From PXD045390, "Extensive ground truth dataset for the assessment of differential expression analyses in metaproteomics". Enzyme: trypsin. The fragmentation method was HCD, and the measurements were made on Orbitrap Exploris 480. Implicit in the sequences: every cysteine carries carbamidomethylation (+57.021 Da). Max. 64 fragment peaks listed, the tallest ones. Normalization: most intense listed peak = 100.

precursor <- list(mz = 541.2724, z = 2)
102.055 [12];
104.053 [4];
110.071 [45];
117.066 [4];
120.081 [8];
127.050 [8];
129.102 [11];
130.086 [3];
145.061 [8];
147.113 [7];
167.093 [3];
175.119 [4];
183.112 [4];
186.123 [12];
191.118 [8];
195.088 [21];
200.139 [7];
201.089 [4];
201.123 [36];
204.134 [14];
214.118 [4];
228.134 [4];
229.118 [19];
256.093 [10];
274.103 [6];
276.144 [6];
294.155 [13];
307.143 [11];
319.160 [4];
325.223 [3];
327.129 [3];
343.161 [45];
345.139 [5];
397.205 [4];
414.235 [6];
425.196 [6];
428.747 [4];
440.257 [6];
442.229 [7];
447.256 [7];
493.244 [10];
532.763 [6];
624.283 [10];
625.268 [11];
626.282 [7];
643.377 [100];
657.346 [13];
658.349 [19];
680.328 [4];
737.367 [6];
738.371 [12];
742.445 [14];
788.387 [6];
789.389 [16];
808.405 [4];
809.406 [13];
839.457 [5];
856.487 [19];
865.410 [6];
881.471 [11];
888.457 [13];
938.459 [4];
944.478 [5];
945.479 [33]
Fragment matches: 175.119 y1 +R | 657.346 y6 | 788.387 y7 +M | 944.478 y9 +GV | 195.088 b2 +HG | 294.155 b3 +V | 425.196 b4 +M | 276.144 b3-H2O | 167.093 a2 | 532.763 p-NH3++ | 104.053 immonium M | 110.071 immonium H
Leading candidate: HGVMPAWAGR, 99%
Bond coverage: 5 of 9
Probable co-eluting peptide: GSEALMSVCK, 2+, precursor 541.25. Ions: 145.061 b2 | 147.113 y1 | 274.103 b3 | 307.143 y2 | 345.139 b4 | 493.244 y4 | 624.283 y5 | 737.367 y6 | 808.405 y7